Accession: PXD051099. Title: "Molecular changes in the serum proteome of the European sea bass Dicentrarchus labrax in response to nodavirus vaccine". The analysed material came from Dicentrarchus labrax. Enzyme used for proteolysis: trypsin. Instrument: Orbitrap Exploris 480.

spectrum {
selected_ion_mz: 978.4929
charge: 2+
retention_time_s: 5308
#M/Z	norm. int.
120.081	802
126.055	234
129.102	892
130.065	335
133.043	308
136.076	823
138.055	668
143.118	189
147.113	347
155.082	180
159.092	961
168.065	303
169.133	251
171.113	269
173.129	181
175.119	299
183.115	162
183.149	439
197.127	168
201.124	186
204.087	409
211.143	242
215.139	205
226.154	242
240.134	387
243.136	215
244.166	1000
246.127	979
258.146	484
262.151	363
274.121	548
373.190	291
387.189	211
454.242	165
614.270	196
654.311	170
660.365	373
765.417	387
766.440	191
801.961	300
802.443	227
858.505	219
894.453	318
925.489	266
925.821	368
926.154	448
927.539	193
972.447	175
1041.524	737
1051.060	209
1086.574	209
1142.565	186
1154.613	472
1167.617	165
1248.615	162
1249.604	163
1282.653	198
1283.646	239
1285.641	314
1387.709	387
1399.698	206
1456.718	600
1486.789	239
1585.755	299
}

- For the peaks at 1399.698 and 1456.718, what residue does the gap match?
  Observed difference: 57.020. Matching residue: glycine (G). Residue mass: 57.021.

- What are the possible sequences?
  IGSLEGNMIFEGTSYLPK, probability 99%

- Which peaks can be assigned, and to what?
  120.081 [Imm-F], 129.102 [y1-H2O], 136.076 [Imm-Y], 143.118 [a2], 147.113 [y1], 171.113 [b2], 226.154 [y2-H2O], 240.134 [b3-H2O], 244.166 [y2], 258.146 [b3], 387.189 [int. GSLE], 654.311 [b7-NH3], 765.417 [y7], 894.453 [y8], 1041.524 [y9], 1154.613 [y10], 1285.641 [y11], 1399.698 [y12], 1456.718 [y13], 1585.755 [y14]

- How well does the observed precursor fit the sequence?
  Expected m/z 978.4928; deviation +0.1 ppm.

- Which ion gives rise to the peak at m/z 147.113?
  The peak at m/z 147.113 is y1: the last residue (K), charge 1+.